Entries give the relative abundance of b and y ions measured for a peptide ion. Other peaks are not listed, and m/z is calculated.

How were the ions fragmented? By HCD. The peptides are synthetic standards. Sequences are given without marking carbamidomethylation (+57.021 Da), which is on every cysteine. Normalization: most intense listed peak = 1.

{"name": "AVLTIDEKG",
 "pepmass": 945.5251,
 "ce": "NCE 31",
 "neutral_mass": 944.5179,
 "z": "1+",
 "ms2": {"171.11": [0.54, "b2"], "204.13": [0.38, "y2"], "284.20": [0.65, "b3"], "333.18": [0.35, "y3"], "385.24": [1.00, "b4"], "448.20": [0.73, "y4"], "498.33": [0.10, "b5"], "561.29": [0.41, "y5"], "613.36": [0.23, "b6"], "662.34": [0.38, "y6"], "742.40": [0.10, "b7"], "775.42": [0.29, "y7"]}}

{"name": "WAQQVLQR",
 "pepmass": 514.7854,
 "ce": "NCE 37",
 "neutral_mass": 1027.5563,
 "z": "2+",
 "ms2": {"175.12": [0.34, "y1"], "258.12": [0.16, "b2"], "303.18": [0.19, "y2"], "386.18": [0.07, "b3"], "416.26": [0.42, "y3"], "514.24": [0.01, "b4"], "515.33": [0.43, "y4"], "643.39": [0.57, "y5"], "771.45": [0.76, "y6"], "842.48": [1.00, "y7"]}}

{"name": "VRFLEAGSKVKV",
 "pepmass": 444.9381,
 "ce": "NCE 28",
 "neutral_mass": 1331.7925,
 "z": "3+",
 "ms2": {"118.09": [0.28, "y1"], "173.13": [0.59, "y3(2+)"], "202.13": [0.05, "b3(2+)"], "237.18": [0.02, "y4(2+)"], "246.18": [0.13, "y2"], "256.18": [0.07, "b2"], "258.67": [0.01, "b4(2+)"], "280.69": [0.09, "y5(2+)"], "309.20": [0.29, "y6(2+)"], "323.19": [0.20, "b5(2+)"], "344.72": [0.76, "y7(2+)"], "358.71": [0.07, "b6(2+)"], "387.22": [0.02, "b7(2+)"], "403.25": [0.16, "b3"], "409.24": [0.03, "y8(2+)"], "473.34": [0.07, "y4"], "494.78": [0.03, "b9(2+)"], "516.33": [0.40, "b4"], "539.32": [0.02, "y10(2+)"], "544.32": [0.17, "b10(2+)"], "560.38": [0.10, "y5"], "608.36": [0.26, "b11(2+)"], "617.37": [1.00, "y11(2+)"], "645.37": [0.61, "b5"], "716.41": [0.07, "b6"], "773.43": [0.05, "b7"], "817.48": [0.03, "y8"], "860.46": [0.05, "b8"], "988.56": [0.04, "b9"], "1087.63": [0.03, "b10"]}}

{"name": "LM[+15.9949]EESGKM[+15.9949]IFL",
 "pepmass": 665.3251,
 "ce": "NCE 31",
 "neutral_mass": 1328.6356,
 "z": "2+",
 "ms2": {"132.10": [0.17, "y1"], "261.13": [1.00, "b2"], "279.17": [0.90, "y2"], "390.17": [0.34, "b3"], "396.18": [0.03, "b7(2+)"], "469.70": [0.36, "b8(2+)"], "519.21": [0.20, "b4"], "526.24": [0.17, "b9(2+)"], "539.29": [0.05, "y4"], "599.78": [0.06, "b10(2+)"], "606.24": [0.08, "b5"], "608.78": [0.03, "y10(2+)"], "663.27": [0.06, "b6"], "667.38": [0.06, "y5"], "724.41": [0.13, "y6"], "791.36": [0.88, "b7"], "811.44": [0.26, "y7"], "938.40": [0.62, "b8"], "940.48": [0.16, "y8"], "1051.48": [0.52, "b9"], "1069.52": [0.41, "y9"], "1216.56": [0.04, "y10"]}}

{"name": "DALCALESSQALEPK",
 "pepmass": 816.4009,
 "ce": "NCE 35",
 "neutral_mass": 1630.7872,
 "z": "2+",
 "ms2": {"147.11": [0.16, "y1"], "187.07": [0.31, "b2"], "244.17": [1.00, "y2"], "300.16": [0.30, "b3"], "373.21": [0.15, "y3"], "460.19": [0.12, "b4"], "486.29": [0.10, "y4"], "531.22": [0.19, "b5"], "557.33": [0.12, "y5"], "644.31": [0.06, "b6"], "685.39": [0.05, "y6"], "772.42": [0.10, "y7"], "773.35": [0.02, "b7"], "859.45": [0.28, "y8"], "988.49": [0.28, "y9"], "1101.58": [0.23, "y10"], "1146.51": [0.03, "b11"], "1172.62": [0.18, "y11"], "1332.65": [0.07, "y12"]}}

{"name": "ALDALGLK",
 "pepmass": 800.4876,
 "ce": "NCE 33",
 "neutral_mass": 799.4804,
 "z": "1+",
 "ms2": {"147.11": [0.29, "y1"], "185.13": [0.27, "b2"], "260.20": [0.19, "y2"], "300.16": [1.00, "b3"], "317.22": [0.97, "y3"], "371.19": [0.83, "b4"], "430.30": [0.52, "y4"], "484.28": [0.09, "b5"], "501.34": [0.47, "y5"], "541.30": [0.53, "b6"], "616.37": [0.31, "y6"], "654.38": [0.09, "b7"], "729.45": [0.06, "y7"]}}

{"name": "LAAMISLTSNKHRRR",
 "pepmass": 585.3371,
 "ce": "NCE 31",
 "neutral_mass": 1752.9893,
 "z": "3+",
 "ms2": {"175.12": [0.19, "y1"], "185.13": [0.38, "b2"], "256.17": [0.37, "b3"], "387.21": [0.11, "b4"], "477.28": [0.04, "y7(2+)"], "500.29": [0.07, "b5"], "527.80": [0.13, "y8(2+)"], "584.34": [0.17, "y9(2+)"], "627.86": [1.00, "y10(2+)"], "684.40": [0.75, "y11(2+)"], "749.92": [0.41, "y12(2+)"], "785.44": [0.78, "y13(2+)"], "820.96": [0.28, "y14(2+)"]}}

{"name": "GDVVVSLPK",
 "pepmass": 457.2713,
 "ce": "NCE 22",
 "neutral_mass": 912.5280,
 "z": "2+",
 "ms2": {"147.11": [0.02, "y1"], "173.06": [0.10, "b2"], "244.17": [0.20, "y2"], "272.12": [0.49, "b3"], "321.71": [0.02, "y6(2+)"], "357.25": [0.06, "y3"], "371.19": [0.24, "b4"], "371.25": [0.30, "y7(2+)"], "444.28": [0.27, "y4"], "470.26": [0.06, "b5"], "543.35": [1.00, "y5"], "557.29": [0.02, "b6"], "642.42": [1.00, "y6"], "670.38": [0.01, "b7"], "741.49": [0.19, "y7"]}}

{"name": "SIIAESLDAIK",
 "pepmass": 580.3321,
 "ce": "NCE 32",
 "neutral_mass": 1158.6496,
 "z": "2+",
 "ms2": {"147.11": [0.09, "y1"], "201.12": [0.58, "b2"], "260.20": [0.07, "y2"], "314.21": [0.18, "b3"], "331.23": [0.13, "y3"], "385.24": [0.04, "b4"], "446.26": [0.11, "y4"], "480.27": [0.02, "y9(2+)"], "514.29": [0.02, "b5"], "559.34": [0.06, "y5"], "601.32": [0.01, "b6"], "646.38": [0.28, "y6"], "775.42": [0.48, "y7"], "846.46": [1.00, "y8"], "959.54": [0.68, "y9"]}}

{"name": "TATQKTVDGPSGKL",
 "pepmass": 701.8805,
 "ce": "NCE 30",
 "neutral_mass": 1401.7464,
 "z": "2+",
 "ms2": {"173.09": [0.37, "b2"], "260.20": [0.19, "y2"], "274.14": [0.11, "b3"], "317.22": [0.22, "y3"], "402.20": [0.10, "b4"], "501.30": [0.14, "y5"], "530.29": [0.12, "b5"], "558.32": [1.00, "y6"], "615.84": [0.56, "y12(2+)"], "631.34": [0.15, "b6"], "636.33": [0.16, "b13(2+)"], "673.35": [0.43, "y7"], "772.42": [0.24, "y8"], "845.44": [0.51, "b8"], "873.47": [0.59, "y9"], "902.46": [0.12, "b9"], "1001.56": [0.41, "y10"], "1086.54": [0.15, "b11"], "1129.62": [0.17, "y11"], "1230.67": [0.20, "y12"]}}

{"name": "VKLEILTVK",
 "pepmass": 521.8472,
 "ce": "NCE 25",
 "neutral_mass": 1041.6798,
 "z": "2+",
 "ms2": {"147.11": [0.05, "y1"], "228.17": [0.31, "b2"], "246.18": [0.02, "y2"], "341.25": [0.06, "b3"], "347.23": [0.04, "y3"], "460.31": [0.04, "y4"], "470.30": [0.02, "b4"], "472.31": [0.41, "y8(2+)"], "573.40": [0.06, "y5"], "583.38": [0.02, "b5"], "696.47": [0.02, "b6"], "702.44": [0.20, "y6"], "797.51": [0.03, "b7"], "815.52": [1.00, "y7"], "896.58": [0.03, "b8"], "943.62": [0.03, "y8"]}}

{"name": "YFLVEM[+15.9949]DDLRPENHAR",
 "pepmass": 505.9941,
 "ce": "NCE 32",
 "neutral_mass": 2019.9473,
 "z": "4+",
 "ms2": {"175.12": [0.09, "y1"], "192.11": [0.02, "y3(2+)"], "246.16": [0.05, "y2"], "249.13": [0.03, "y4(2+)"], "311.14": [0.41, "b2"], "331.52": [0.06, "y8(3+)"], "362.18": [0.03, "y6(2+)"], "369.86": [0.01, "y9(3+)"], "383.21": [0.03, "y3"], "408.20": [0.01, "y10(3+)"], "424.22": [0.06, "b3"], "440.23": [0.10, "y7(2+)"], "457.21": [0.04, "y11(3+)"], "496.77": [0.76, "y8(2+)"], "533.25": [0.06, "y13(3+)"], "554.29": [0.23, "y9(2+)"], "570.95": [0.02, "y14(3+)"], "611.80": [0.39, "y10(2+)"], "626.30": [0.01, "y5"], "685.32": [0.41, "y11(2+)"], "723.35": [0.15, "y6"], "749.84": [1.00, "y12(2+)"], "799.37": [0.41, "b6"], "855.92": [0.03, "y14(2+)"]}}

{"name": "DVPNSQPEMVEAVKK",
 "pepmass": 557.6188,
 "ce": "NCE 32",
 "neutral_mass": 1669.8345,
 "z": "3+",
 "ms2": {"147.11": [0.10, "y1"], "215.10": [0.31, "b2"], "275.21": [0.17, "y2"], "337.22": [0.08, "y6(2+)"], "374.28": [0.06, "y3"], "402.74": [0.08, "y7(2+)"], "445.31": [0.17, "y4"], "515.78": [0.23, "y9(2+)"], "574.36": [0.38, "y5"], "623.33": [0.06, "y11(2+)"], "673.42": [0.27, "y6"], "680.35": [0.15, "y12(2+)"], "728.88": [1.00, "y13(2+)"], "804.46": [0.25, "y7"], "933.51": [0.06, "y8"], "1030.56": [0.71, "y9"], "1158.62": [0.02, "y10"], "1245.65": [0.12, "y11"], "1359.69": [0.02, "y12"]}}

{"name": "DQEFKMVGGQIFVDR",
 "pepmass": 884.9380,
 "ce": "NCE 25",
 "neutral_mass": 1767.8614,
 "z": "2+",
 "ms2": {"175.12": [0.33, "y1"], "244.09": [0.11, "b2"], "290.15": [0.11, "y2"], "373.14": [0.44, "b3"], "520.20": [0.22, "b4"], "536.28": [0.11, "y4"], "698.87": [0.33, "y12(2+)"], "763.40": [0.22, "y13(2+)"], "779.34": [0.33, "b6"], "827.42": [0.56, "y14(2+)"], "834.45": [0.11, "y7"], "878.41": [0.44, "b7"], "891.47": [1.00, "y8"], "990.54": [0.56, "y9"], "1121.58": [0.78, "y10"], "1249.67": [0.33, "y11"], "1396.74": [0.11, "y12"], "1594.76": [0.22, "b14"]}}